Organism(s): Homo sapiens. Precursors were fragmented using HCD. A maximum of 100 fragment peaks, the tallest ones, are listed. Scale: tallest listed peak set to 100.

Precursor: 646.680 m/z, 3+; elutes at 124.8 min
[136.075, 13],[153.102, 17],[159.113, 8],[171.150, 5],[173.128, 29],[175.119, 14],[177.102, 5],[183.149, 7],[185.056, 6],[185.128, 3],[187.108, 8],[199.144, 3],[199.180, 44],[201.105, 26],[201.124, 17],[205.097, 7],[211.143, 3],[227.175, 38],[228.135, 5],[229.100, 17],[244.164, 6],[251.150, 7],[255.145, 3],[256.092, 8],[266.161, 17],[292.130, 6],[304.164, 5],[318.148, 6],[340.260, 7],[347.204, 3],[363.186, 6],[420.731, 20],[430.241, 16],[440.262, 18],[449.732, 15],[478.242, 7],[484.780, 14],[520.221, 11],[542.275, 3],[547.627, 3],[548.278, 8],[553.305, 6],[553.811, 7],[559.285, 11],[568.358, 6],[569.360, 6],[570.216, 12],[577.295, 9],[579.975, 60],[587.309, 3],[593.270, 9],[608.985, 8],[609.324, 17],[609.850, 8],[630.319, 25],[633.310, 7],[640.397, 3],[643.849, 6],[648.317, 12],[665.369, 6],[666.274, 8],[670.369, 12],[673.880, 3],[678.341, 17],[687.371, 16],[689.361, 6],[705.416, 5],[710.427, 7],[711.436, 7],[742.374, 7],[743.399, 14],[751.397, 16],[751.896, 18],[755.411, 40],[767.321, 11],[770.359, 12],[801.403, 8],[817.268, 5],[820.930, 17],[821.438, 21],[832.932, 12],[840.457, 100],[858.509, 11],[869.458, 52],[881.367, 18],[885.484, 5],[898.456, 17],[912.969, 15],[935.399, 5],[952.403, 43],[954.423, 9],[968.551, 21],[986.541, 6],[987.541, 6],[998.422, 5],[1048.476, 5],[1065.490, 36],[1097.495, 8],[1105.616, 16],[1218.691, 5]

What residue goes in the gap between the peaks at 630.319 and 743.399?
Here the gap is 113.080, a match for leucine or isoleucine (L/I) with its residue mass of 113.084.

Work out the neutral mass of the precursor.
It comes to 1937.018 Da, via (m/z − 1.00728) × 3.

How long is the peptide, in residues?
17 residues long.

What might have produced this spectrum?
ISPMYQLHKPLAEGTPR (prob. 99%)

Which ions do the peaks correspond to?
y8	840.457
y15³⁺	579.975
y15²⁺	869.458
y13²⁺	755.411
a2	173.128
y6	630.319
y14²⁺ isotope	821.438
y9	968.551
y8²⁺	420.731
y14²⁺	820.930
b2	201.124
y16³⁺ isotope	609.324
y4	430.241
y10	1105.616
y16²⁺	912.969
y1	175.119
y7	743.399
y9²⁺	484.780
Y immonium	136.075
internal-PMYQLH	770.359
internal-PMYQ	520.221
y5	559.285
y11²⁺	609.850
y16³⁺	608.985
internal-PMYQL	633.310
y10²⁺ isotope	553.811
y12-NH3²⁺	665.369
y10²⁺	553.305
y11	1218.691
internal-YQLH	542.275
y12²⁺	673.880
y14³⁺	547.627
y2-NH3	255.145